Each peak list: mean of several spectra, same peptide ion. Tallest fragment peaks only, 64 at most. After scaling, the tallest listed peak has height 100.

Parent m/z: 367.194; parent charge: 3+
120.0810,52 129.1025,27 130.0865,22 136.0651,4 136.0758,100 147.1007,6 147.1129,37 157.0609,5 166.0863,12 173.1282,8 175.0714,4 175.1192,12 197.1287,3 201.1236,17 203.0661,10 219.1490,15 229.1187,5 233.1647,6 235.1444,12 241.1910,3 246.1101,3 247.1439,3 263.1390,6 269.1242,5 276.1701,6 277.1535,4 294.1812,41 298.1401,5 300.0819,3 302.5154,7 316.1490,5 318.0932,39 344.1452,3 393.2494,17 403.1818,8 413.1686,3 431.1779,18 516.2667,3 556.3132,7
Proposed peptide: ISDDLYVFK
Confidence: 99%
Elemental formula: C52H78N10O16; Monoisotopic mass: 1098.5597 Da; Share of listed intensity explained: 88%; Bond coverage: 7 of 8; Taxon: Escherichia coli; Order not shown by the fragments: I1-S2
Ion assignments: y1 (147.1129) | y2 (294.1812) | y3 (393.2494) | y3 2+ (197.1287) | y4 (556.3132) | b2 (201.1236) | b3 (316.1490) | b4 (431.1779) | y1-H2O (129.1025) | y1-NH3 (130.0865) | y2-H2O (276.1701) | y2-NH3 (277.1535) | b3-H2O (298.1401) | b4-H2O (413.1686) | a2 (173.1282) | a4 (403.1818) | internal SD-CO (175.0714) | internal SD (203.0661) | internal VF-CO (219.1490) | internal DL (229.1187) | internal YV-CO (235.1444) | internal VF (247.1439) | internal YV (263.1390) | internal SDD-H2O (300.0819) | internal SDD (318.0932) | internal DDL (344.1452) | imm. F (120.0810) | imm. Y (136.0758)

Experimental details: This one is from Escherichia coli. The technique used to fragment the peptides was HCD.